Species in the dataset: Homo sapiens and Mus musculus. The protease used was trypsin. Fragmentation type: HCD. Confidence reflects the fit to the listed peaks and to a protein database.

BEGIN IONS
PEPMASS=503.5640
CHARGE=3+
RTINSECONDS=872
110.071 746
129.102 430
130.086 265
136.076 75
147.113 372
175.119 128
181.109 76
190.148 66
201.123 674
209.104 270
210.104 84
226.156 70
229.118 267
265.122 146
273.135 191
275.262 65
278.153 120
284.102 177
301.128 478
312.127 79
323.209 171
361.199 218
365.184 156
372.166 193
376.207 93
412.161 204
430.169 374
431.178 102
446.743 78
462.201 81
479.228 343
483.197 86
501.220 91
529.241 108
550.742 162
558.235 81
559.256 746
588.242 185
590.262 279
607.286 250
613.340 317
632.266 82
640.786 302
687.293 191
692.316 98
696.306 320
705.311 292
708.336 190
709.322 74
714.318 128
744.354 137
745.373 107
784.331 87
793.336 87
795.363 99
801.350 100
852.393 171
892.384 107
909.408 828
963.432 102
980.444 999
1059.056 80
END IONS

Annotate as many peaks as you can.
y1 147.113; y2 278.153; y3 365.184; y4 479.228; y5 607.286; y6 708.336; y7 795.363; y8 852.393; y9 909.408; y10 980.444; y11^2 559.256; y12^2 640.786; y13^2 705.311; b2 229.118; b4 529.241; b4^2 265.122; b7 714.318; b8 801.350; y1-18 129.102; y1-17 130.086; y4-17 462.201; y5-17 590.262; y9-17 892.384; y11-17^2 550.742; b7-18 696.306; a2 201.123; int HA-28 181.109; int HA 209.104; int YH-28 273.135; int YH 301.128; int YHA 372.166; int EYH-18 412.161; int EYH 430.169; immonium H 110.071; immonium Y 136.076; int HA+i 210.104

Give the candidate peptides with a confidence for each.
VEYHAGGSTQNSMK
Estimated probability: 99%